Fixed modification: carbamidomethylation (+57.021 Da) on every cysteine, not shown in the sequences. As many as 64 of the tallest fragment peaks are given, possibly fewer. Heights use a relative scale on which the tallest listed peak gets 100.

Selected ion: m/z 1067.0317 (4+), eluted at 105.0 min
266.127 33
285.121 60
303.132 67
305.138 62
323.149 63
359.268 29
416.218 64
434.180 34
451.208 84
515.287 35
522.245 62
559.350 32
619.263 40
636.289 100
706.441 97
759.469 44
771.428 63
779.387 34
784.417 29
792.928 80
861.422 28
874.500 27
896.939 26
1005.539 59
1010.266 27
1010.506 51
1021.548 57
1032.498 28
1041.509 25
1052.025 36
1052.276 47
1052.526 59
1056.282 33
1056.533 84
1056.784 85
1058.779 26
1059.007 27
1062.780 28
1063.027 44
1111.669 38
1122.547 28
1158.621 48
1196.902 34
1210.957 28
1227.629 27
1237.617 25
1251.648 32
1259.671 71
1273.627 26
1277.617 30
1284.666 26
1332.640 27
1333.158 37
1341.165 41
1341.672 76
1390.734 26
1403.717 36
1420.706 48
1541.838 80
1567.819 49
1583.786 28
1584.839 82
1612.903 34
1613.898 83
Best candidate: ANHQANPEFLNLAHYATSTWSAQQPGK[+43.0058]THFDTVAEVLK [very weak]
Precursor neutral mass: 4264.098 Da
Marked peaks: 636.289 [b6]; 451.208 [b4]; 1584.839 [y14]; 792.928 [y14²⁺]; 1259.671 [y11]; 323.149 [b3]; 522.245 [b5]; 305.138 [b3-H2O]; 1010.506 [y27³⁺]; 1567.819 [y14-NH3]; 1420.706 [b13]; 1158.621 [y10]; 759.469 [y7]; 1063.027 [parent-NH3⁴⁺+i]; 619.263 [b6-NH3]; 779.387 [b14²⁺]; 434.180 [b4-NH3]; 266.127 [HQ internal]; 559.350 [y5]; 784.417 [y14-NH3²⁺]; 359.268 [y3]; 1062.780 [parent-NH3⁴⁺]; 1122.547 [b10]; 1032.498 [b19-NH3²⁺]; 1332.640 [b12-NH3]; 874.500 [y8]; 1237.617 [y22²⁺]

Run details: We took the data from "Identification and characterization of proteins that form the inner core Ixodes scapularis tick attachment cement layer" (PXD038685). The study covers Ixodes scapularis and Oryctolagus cuniculus. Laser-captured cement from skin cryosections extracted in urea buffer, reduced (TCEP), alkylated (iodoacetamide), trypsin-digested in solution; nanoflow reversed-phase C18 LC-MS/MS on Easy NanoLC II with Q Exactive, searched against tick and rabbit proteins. Sample details: extract: urea protein extract, trypsin digest. The peptides come from proteins digested with trypsin. Mass spectrometer used: Q Exactive HF.